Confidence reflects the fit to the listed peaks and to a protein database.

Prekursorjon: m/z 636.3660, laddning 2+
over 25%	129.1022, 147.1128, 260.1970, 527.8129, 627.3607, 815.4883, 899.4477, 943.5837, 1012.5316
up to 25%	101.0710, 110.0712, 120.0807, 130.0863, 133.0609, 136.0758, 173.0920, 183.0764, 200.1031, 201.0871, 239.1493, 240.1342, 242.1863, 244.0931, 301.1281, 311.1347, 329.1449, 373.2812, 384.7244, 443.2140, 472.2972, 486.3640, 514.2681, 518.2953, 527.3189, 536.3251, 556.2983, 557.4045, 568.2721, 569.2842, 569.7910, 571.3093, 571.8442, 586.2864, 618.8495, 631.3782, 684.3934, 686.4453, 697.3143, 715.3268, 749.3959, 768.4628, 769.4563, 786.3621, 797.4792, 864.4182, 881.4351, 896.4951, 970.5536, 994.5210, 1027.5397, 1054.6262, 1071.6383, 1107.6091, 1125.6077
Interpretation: EAQKEEAILLK 99%
Modified residues: none | Elemental formula: C56H98N14O19 | Precursor mass error: +3.3 ppm | Explained intensity: 79% | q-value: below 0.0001 | Protein match: Ribosome-binding ATPase YchF (ychF, F0RCS1) | Measured neutral mass: 1270.717 Da
What each peak is: y1 at 147.11; y2 at 260.20; y3 at 373.28; y4 at 486.36; y5 at 557.40; y6 at 686.45; y7 at 815.49; y8 at 943.58; y8^2+ at 472.30; y9 at 1071.64; y9^2+ at 536.33; y10^2+ at 571.84; b2 at 201.09; b3 at 329.14; b5 at 586.29; b6 at 715.33; b7 at 786.36; b8 at 899.45; b9 at 1012.53; b10 at 1125.61; y1-H2O at 129.10; y1-NH3 at 130.09; y2-H2O at 242.19; y7-H2O at 797.48; y9-H2O^2+ at 527.32; y9-NH3^2+ at 527.81; b2-H2O at 183.08; b3-H2O at 311.13; b5-H2O at 568.27; b6-H2O at 697.31; b8-H2O at 881.44; b9-H2O at 994.52; b10-H2O at 1107.61; a2 at 173.09; parent-H2O^2+ at 627.36; AQ internal at 200.10; EEAI internal at 443.21; Q immonium at 101.07
Likely also present: DQMQHLEITR (2+, m/z 635.81): b2 at 244.09; y4 at 518.30; y5 at 631.38; y7 at 896.50; y8 at 1027.54

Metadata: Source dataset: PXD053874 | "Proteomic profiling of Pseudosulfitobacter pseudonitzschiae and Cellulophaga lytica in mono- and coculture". The study's record names Cellulophaga lytica and Pseudosulfitobacter pseudonitzschiae. Experimental condition: material: cells from agar colonies; medium: RMAR agar (1.2% agar). The protease used was trypsin. The instrument in this experiment was Orbitrap Exploris 480; ions were fragmented by HCD.